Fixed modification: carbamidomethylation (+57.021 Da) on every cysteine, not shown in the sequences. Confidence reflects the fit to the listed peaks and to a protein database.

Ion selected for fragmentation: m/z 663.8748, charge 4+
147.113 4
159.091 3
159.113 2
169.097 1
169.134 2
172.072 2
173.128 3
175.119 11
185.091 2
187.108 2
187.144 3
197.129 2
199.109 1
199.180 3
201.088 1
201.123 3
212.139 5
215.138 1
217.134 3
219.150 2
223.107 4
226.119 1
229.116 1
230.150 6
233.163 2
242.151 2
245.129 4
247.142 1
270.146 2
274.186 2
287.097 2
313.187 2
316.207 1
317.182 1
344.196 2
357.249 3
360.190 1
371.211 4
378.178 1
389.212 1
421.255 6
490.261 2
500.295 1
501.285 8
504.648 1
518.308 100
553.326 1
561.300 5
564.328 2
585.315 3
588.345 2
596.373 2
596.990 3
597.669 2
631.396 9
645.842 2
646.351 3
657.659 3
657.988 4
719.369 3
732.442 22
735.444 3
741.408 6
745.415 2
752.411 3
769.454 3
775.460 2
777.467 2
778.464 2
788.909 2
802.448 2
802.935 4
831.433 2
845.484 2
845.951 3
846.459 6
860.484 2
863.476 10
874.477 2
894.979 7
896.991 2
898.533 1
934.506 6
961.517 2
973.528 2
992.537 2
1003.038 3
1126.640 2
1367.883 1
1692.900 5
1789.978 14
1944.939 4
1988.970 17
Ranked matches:
1) VSTKPSKGLIDKLTSYAMTIPFVR | firm, 99%
Formula: C121H202N30O34S
Theoretical neutral mass: 2651.4720 Da
Precursor mass error: -0.7 ppm
Share of listed intensity explained: 62%
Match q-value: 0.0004
From protein: Trifunctional enzyme subunit alpha, mitochondrial (Hadha, G3GXQ3)
Protein positions: 256-279
Organism: Cricetulus griseus
What each peak is: 159.113 is a2 | 169.097 is b2-H2O | 175.119 is y1 | 185.091 is PS internal | 187.108 is b2 | 187.144 is LT-CO internal | 197.129 is LT-H2O internal | 201.123 is ID-CO internal | 212.139 is TK-H2O internal | 215.138 is LT internal | 217.134 is PF-CO internal | 219.150 is FV-CO internal | 229.116 is ID internal | 230.150 is TK internal | 245.129 is PF internal | 247.142 is FV internal | 270.146 is b3-H2O | 274.186 is y2 | 313.187 is KPS internal | 317.182 is STK internal | 344.196 is PFV internal | 421.255 is y3 | 500.295 is y4-H2O | 501.285 is y4-NH3 | 518.308 is y4 | 596.373 is PSKGLI internal | 631.396 is y5 | 732.442 is y6 | 769.454 is b15-H2O++ | 778.464 is b15++ | 845.484 is y7-H2O | 846.459 is y7-NH3 | 863.476 is y7 | 898.533 is b9 | 934.506 is y8 | 1003.038 is b19-NH3++ | 1126.640 is b11 | 1789.978 is b17

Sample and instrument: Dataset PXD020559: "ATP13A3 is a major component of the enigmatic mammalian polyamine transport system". The sample comes from Cricetulus griseus. Recorded for this sample: strain: CHO cells; material: cells; extract: membrane fraction. The proteins had been digested by trypsin. The instrument in this experiment was Q Exactive HF. The software merged each recognised isotope cluster into one peak at charge 1.